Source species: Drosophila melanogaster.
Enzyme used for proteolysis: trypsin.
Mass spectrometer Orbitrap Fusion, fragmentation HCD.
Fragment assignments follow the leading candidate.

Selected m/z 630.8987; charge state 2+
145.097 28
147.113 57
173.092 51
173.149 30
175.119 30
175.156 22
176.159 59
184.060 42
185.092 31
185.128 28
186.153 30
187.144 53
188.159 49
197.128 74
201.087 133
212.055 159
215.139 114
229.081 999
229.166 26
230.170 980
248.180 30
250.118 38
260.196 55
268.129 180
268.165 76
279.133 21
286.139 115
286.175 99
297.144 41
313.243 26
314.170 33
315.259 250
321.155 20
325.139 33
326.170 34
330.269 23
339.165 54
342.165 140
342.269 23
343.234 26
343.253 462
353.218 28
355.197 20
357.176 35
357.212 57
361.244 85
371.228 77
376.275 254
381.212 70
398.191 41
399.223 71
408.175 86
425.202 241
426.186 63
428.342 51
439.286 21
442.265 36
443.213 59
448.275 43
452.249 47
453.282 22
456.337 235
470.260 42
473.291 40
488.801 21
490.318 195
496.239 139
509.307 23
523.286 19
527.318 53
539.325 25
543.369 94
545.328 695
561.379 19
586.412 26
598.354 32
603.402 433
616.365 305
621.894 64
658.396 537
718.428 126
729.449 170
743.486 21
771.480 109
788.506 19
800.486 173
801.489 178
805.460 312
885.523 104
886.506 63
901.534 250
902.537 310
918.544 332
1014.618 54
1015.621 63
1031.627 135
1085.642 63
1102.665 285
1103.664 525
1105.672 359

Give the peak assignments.
- 376.28: y1 +K[+229.1629]
- 490.32: y2 +N
- 603.40: y3 +L
- 718.43: y4 +D
- 805.46: y5 +S
- 918.54: y6 +L
- 343.25: b1 +[+229.1629]-L
- 456.34: b2 +L
- 543.37: b3 +S
- 658.40: b4 +D
- 771.48: b5 +L
- 885.52: b6 +N
- 473.29: y2-NH3
- 315.26: a1
- 428.34: a2
- 743.49: a5
- 621.89: parent-H2O++
- 230.17: tag ion

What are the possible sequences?
[+229.1629]-LLSDLNK[+229.1629]
Confidence: 0.99
Other possibilities: none

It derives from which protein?
Elongator complex protein 2 (Elp2, Q7K4B3), residues 750 to 756.

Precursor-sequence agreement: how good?
By calculation the m/z is 630.9000, which means an error of -2.1 ppm.